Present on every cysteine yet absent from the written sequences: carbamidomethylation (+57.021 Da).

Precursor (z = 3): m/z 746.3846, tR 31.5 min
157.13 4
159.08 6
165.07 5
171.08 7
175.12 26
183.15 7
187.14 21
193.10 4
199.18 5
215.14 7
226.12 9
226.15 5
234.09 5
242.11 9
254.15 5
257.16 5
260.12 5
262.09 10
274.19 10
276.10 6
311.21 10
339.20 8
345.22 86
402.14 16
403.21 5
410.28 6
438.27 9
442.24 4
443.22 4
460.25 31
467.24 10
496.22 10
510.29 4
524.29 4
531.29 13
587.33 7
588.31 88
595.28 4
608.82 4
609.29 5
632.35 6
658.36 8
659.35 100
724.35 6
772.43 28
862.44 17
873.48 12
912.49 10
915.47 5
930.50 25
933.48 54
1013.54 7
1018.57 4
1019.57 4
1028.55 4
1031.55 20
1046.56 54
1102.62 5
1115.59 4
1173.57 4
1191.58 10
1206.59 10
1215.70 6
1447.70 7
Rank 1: AGPLVGHTEAICTGTLAGAN[Deamidated]AVR
Chance of being right: 99%
Chemical formula: C94H157N29O32S
Monoisotopic mass: 2236.1270 Da
Precursor error: +2.2 ppm
Species: Tepidanaerobacter acetatoxydans
Observed mass: 2236.132 Da
Peak annotations:
175.12: y1
274.19: y2
345.22: y3
460.25: y4
531.29: y5
588.31: y6
659.35: y7
772.43: y8
873.48: y9
930.50: y10
1031.55: y11
1191.58: y12
226.12: b3
339.20: b4
438.27: b5
632.35: b7
862.44: b9
933.48: b10
467.24: b10^2
1046.56: b11
1206.59: b12
257.16: y2-NH3
442.24: y4-H2O
443.22: y4-NH3
912.49: y10-H2O
1013.54: y11-H2O
1173.57: y12-H2O
915.47: b10-H2O
1028.55: b11-H2O
1447.70: b15-H2O
724.35: b15-H2O^2
311.21: a4
410.28: a5
1018.57: a11
159.08: internal TG
187.14: internal TL-CO
215.14: internal TL
234.09: internal CT-CO
242.11: internal TGT-H2O
260.12: internal TGT
262.09: internal CT
1019.57: a11 iso1

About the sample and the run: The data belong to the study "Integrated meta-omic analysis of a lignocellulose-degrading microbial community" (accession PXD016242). Sample details: organism: SEM1b microbial consortium (Ruminiclostridium thermocellum, Coprothermobacter proteolyticus, Methanothermobacter thermautotrophicus and others); material: cells from culture; medium: spruce cellulose medium; time: 23 h. The proteins were cleaved with trypsin. MS/MS on Q Exactive, fragmentation by HCD.